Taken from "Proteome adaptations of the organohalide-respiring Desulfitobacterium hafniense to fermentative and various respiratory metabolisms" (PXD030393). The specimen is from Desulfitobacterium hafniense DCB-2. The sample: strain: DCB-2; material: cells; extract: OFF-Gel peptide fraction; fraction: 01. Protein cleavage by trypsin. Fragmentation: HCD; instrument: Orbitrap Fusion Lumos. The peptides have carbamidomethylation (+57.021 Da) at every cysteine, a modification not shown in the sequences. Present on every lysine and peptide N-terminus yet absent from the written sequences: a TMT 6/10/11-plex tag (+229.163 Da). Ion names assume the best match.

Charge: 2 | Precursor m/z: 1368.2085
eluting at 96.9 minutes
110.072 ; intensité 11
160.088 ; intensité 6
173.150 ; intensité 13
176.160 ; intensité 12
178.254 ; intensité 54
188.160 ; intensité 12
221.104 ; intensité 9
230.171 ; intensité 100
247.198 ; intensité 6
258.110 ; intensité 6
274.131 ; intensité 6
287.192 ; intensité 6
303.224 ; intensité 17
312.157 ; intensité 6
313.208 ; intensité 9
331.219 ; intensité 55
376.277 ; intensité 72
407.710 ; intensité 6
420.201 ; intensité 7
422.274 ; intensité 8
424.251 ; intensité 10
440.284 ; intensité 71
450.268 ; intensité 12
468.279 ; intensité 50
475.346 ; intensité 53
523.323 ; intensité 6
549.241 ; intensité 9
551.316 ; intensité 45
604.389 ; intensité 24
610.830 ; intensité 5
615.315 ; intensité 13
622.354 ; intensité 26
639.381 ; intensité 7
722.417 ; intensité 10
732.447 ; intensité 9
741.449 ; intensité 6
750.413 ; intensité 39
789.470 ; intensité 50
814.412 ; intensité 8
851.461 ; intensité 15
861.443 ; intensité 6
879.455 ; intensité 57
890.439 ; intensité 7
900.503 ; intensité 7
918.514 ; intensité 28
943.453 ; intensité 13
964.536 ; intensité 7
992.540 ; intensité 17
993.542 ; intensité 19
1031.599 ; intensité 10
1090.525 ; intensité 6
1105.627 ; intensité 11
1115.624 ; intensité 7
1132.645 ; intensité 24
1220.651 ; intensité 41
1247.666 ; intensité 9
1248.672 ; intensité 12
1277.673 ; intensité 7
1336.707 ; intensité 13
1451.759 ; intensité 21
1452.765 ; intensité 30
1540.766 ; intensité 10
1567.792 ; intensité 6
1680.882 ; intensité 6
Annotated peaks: 230.171 = tag ion | 376.277 = y1 | 440.284 = a2 | 879.455 = b6-CH4SO | 331.219 = b1 | 475.346 = y2 | 468.279 = b2 | 789.470 = y5 | 551.316 = b3-CH4SO | 1220.651 = b9-CH4SO | 750.413 = b5-CH4SO | 1452.765 = y11 isotope | 918.514 = y6 | 622.354 = b4-CH4SO | 1132.645 = y8 | 604.389 = y3 | 1451.759 = y11 | 993.542 = b7-CH4SO isotope | 303.224 = a1 | 992.540 = b7-CH4SO | 615.315 = b3 | 943.453 = b6 | 450.268 = b2-H2O | 1248.672 = y9 isotope | 1105.627 = b8-CH4SO | 110.072 = imm. H | 1031.599 = y7 | 1247.666 = y9 | 732.447 = y4 | 814.412 = b5 | 1277.673 = b10-CH4SO | 1115.624 = y8-NH3 | 900.503 = y6-H2O | 258.110 = int QE
First choice: THM(+15.99)AQEILDGFDTLEGQEVK - 0.99
Elemental formula: C113[13C]8H193N27[15N]2O40S
Calculated monoisotopic mass: 2734.3889 Da
Mass error: +4.9 ppm
Matched intensity: 77%
Cleavages seen: 15 of 19
Source protein: Lysine--tRNA ligase (lysS, B8FZE8)
Protein positions: 33-52
Protein's organism: Desulfitobacterium hafniense
Measured neutral mass: 2734.402 Da